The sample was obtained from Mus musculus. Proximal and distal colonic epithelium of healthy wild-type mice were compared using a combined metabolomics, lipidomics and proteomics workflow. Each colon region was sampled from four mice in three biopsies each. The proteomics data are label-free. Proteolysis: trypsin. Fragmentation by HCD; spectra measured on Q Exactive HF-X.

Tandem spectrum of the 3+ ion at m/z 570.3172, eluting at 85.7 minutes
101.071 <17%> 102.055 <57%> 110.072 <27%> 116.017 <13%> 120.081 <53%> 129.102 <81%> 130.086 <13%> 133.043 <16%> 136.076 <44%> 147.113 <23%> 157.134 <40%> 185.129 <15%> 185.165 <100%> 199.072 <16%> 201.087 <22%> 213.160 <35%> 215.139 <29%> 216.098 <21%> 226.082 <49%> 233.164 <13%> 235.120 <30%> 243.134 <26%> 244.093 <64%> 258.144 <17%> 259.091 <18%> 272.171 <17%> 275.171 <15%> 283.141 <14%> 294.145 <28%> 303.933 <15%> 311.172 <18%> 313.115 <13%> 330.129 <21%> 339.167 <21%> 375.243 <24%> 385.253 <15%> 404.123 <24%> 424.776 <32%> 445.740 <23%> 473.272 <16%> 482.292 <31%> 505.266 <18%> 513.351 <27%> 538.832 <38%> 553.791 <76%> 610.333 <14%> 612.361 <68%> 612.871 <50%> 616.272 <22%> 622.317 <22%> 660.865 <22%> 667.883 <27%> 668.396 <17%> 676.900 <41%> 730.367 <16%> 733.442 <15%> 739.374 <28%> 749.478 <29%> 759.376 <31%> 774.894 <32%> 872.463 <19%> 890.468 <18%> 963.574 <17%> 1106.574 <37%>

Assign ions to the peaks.
y2 +PR 272.171; y3 +L 385.253; y4 +K 513.351; y6 +HV 749.478; y6++ 375.243; y7++ +V 424.776; y8 +D 963.574; y8++ 482.292; y9++ +I 538.832; y10++ +F 612.361; b2 +EN 244.093; y11-H2O++ 667.883; b2-H2O 226.082; b3-H2O 339.167; a1 102.055; a2 216.098; H immonium 110.072; F immonium 120.081

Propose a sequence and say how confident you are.
ENLEFIDVHVKLPR [very strong, 99%]
Apparently also in the isolation window: LVNEC(cam)LAEELPHIHAFEQK, 4+, precursor 570.04. Ions: y1 147.113; b2 213.160; y2 275.171; b5 616.272; y5 622.317; y6 759.376; y7 872.463; y9 1106.574